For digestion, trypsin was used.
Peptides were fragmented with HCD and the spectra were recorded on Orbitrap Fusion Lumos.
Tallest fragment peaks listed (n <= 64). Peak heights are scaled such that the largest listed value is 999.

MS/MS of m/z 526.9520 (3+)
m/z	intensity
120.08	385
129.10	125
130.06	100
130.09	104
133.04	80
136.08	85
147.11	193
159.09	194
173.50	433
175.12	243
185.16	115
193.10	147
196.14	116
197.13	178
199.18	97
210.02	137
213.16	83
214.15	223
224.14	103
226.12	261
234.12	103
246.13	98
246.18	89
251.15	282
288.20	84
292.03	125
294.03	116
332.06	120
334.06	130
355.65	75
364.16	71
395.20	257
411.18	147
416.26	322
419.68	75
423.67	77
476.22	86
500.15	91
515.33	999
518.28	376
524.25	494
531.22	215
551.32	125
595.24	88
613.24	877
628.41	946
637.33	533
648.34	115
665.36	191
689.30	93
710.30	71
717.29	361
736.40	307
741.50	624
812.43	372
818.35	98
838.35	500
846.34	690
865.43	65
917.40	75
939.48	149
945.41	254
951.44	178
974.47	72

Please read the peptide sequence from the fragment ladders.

For the precursor at m/z 526.9520 in charge state 3+, the neutral mass is 1577.834 Da.

The y series is read from the C-terminus and starts from water plus a proton (19.018):
y1 175.12: +156.10 = R
y2 288.20: +113.08 = L/I
y3 416.26: +128.06 = Q
y4 515.33: +99.07 = V
y5 628.41: +113.08 = L/I
y6 741.50: +113.09 = L/I
Spacing between the final y ion and MH+: 837.34 = a gap, left open

b series, reading in from the N-terminus, initial value a proton (1.007):
b2 251.15: +250.14 = tentatively H + L/I, order unknown
b3 411.18: +160.03 = C(+57.02)
b5 613.24: +202.06 = tentatively A + M, or D + S, order unknown
b6 710.30: +97.06 = P
b7 838.35: +128.05 = Q
b8 951.44: +113.09 = L/I

These steps get as far as <250.14>C(+57.02)<202.06>PQLLVQLR, leaving the gaps open. L = Leu or Ile.

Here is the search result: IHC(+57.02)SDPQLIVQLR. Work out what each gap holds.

250.14: IH, 250.143 by calculation
202.06: SD, 202.059 by calculation
Whole peptide: calculated 1577.835 Da, measured 1577.834.

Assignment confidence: very high, 99%
Interpreted peaks:
ion	m/z
y(4)+	515.33
y(5)+	628.41
b(5)+	613.24
y(6)+	741.50
b(11)-H2O++	637.33
b(7)+	838.35
b(9)-NH3++	524.25
y(3)+	416.26
b(2)+	251.15
internal PQ	226.12
y(1)+	175.12
b(8)+	951.44
b(3)+	411.18
internal IV-CO	185.16
internal HC(+57.02)SD	500.15
b(5)-H2O+	595.24
b(8)++	476.22
y(2)+	288.20
internal IV	213.16
imm C(cam)	133.04
b(7)++	419.68
b(6)++	355.65
b(6)+	710.30
Apparently also in the isolation window: RDDGSWEVIEGYR, charge 3, m/z 527.91; its peaks: y(3)+ 395.20, b(5)+ 531.22, b(6)+ 717.29, y(6)+ 736.40, b(7)+ 846.34, b(8)+ 945.41